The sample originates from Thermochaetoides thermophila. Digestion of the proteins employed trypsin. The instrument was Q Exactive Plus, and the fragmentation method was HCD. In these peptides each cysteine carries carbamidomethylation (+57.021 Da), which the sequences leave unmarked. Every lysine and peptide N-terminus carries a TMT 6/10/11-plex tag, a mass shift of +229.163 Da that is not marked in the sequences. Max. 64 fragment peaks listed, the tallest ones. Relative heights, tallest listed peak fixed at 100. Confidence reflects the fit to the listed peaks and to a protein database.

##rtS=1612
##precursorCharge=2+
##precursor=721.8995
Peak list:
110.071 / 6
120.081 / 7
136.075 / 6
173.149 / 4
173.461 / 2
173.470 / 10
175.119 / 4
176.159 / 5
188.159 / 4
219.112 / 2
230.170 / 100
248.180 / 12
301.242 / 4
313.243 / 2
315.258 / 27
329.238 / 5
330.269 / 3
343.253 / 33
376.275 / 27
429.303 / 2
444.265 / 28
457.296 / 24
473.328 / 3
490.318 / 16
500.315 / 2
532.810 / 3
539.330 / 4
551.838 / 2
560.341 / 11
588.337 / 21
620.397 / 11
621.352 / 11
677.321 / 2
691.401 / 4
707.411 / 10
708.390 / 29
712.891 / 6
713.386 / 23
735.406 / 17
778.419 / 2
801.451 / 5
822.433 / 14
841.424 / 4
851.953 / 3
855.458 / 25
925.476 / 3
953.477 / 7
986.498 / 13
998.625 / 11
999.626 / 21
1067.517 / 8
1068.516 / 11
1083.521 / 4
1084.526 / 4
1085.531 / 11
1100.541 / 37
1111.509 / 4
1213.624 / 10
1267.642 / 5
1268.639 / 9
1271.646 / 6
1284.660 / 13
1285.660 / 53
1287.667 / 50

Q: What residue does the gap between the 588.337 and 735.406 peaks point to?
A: Peak-to-peak difference 147.069; matches phenylalanine (F), residue mass 147.068.

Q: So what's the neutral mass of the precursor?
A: The m/z less the proton mass (1.00728), all multiplied by 2, is 1441.784 Da.

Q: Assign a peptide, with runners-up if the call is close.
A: INMFSMNK
Certainty: near certain, 99%

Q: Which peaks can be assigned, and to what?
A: {"120.081": "imm F", "230.170": "whole tag", "315.258": "a1", "343.253": "b1", "376.275": "y1", "429.303": "a2", "457.296": "b2", "490.318": "y2", "560.341": "a3", "588.337": "b3", "621.352": "y3", "707.411": "a4", "708.390": "y4", "712.891": "precursor-H2O++", "713.386": "precursor-NH3++", "735.406": "b4", "822.433": "b5", "855.458": "y5", "925.476": "a6", "953.477": "b6", "986.498": "y6", "1067.517": "b7", "1083.521": "y7-NH3", "1084.526": "y7-NH3 M+1", "1100.541": "y7"}

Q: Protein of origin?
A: DM2 domain-containing protein (CTHT_0000310, G0RXT4, Chaetomium thermophilum), residues 222 to 229.

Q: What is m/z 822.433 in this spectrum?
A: That's b5 at m/z 822.433, in other words the first 5 residues (INMFS), charge 1+.